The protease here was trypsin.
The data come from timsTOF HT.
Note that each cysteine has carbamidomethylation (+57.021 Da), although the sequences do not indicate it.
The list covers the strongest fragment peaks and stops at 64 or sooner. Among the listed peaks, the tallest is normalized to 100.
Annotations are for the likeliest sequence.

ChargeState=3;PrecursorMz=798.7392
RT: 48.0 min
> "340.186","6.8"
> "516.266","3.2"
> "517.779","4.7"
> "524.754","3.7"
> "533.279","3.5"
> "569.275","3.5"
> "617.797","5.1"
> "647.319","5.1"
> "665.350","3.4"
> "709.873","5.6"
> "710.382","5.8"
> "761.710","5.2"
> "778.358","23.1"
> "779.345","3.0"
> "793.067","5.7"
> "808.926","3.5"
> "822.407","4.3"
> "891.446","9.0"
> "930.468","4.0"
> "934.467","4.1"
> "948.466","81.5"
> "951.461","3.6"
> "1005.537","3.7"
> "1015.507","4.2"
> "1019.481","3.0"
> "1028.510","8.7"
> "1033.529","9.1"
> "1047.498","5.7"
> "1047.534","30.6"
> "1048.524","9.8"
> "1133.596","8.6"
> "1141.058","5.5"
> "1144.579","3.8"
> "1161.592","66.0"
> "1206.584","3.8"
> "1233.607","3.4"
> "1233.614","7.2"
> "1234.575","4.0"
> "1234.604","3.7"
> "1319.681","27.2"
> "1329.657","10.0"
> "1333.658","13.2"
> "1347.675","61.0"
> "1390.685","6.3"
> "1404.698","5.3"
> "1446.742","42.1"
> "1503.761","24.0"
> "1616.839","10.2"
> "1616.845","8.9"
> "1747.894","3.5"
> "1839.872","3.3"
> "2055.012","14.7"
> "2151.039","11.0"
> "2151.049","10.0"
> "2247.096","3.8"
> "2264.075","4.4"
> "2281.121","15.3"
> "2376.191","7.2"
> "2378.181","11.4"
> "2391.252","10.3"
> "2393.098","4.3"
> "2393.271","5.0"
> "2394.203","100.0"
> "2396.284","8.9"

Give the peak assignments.
533.279 (y5); 647.319 (y6); 778.358 (y7); 891.446 (y8); 948.466 (y9); 1047.534 (y10); 1233.614 (y11); 2055.012 (y19); 2281.121 (y21); 1141.058 (y21^2); 340.186 (b3); 934.467 (b9); 1033.529 (b10); 1161.592 (b11); 1347.675 (b12); 1446.742 (b13); 1503.761 (b14); 1616.845 (b15); 808.926 (b15^2); 1747.894 (b16); 2151.039 (b20); 1839.872 (y17-17); 2264.075 (y21-17); 1144.579 (b11-17); 1329.657 (b12-18); 1005.537 (a10); 1133.596 (a11); 1319.681 (a12); 793.067 (p-17^3); 2394.203 (p)

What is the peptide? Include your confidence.
LPEPTAHTSVQWVGIMNSMAPK (confidence 99%)